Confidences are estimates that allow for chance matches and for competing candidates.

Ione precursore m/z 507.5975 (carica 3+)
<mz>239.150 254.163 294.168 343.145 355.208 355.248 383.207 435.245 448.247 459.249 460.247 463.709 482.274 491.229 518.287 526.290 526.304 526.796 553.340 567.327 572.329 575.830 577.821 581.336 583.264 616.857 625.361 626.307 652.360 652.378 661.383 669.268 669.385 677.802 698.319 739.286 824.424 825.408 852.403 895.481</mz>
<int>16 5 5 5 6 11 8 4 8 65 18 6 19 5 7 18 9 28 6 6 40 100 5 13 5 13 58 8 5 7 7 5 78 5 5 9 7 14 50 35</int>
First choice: C[Pyro-carbamidomethyl]GAVVRPEPLFHR (prob. 0.70) or anything else (prob. 0.30)
Neutral mass: 1519.771 Da
Annotation: 254.163 (internal-RP); 294.168 (y2-H2O); 355.248 (internal-VVR); 383.207 (internal-RPE); 448.247 (y7++); 459.249 (y3); 482.274 (internal-VRPE); 526.290 (y8++); 572.329 (y4); 575.830 (y9++); 616.857 (y10-NH3++); 625.361 (y10++); 626.307 (b6); 652.360 (y5-NH3); 669.385 (y5); 852.403 (b8); 895.481 (y7)

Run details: Organism(s): Adineta vaga. Sample conditions: material: whole animal soluble protein extract. Digestion: trypsin. Acquisition was done on timsTOF Pro.